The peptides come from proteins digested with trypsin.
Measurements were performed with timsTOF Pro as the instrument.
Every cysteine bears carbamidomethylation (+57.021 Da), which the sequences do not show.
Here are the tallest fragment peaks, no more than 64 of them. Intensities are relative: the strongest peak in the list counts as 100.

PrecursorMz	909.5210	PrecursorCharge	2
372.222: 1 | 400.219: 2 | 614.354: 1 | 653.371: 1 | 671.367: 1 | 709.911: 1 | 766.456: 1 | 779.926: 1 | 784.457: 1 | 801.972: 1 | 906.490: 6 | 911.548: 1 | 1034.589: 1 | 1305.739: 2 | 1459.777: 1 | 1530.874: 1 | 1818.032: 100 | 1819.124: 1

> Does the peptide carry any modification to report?
No.

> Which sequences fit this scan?
1. SQAIITGLKPGTEYVIK (99%)

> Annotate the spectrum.
- a4, 372.222
- b4, 400.219
- b6, 614.354
- y12^2, 653.371
- b7, 671.367
- y13^2, 709.911
- y14^2, 766.456
- b15^2, 779.926
- b8, 784.457
- y15^2, 801.972
- y8, 906.490
- y9, 1034.589
- y12, 1305.739
- b14, 1459.777
- precursor, 1818.032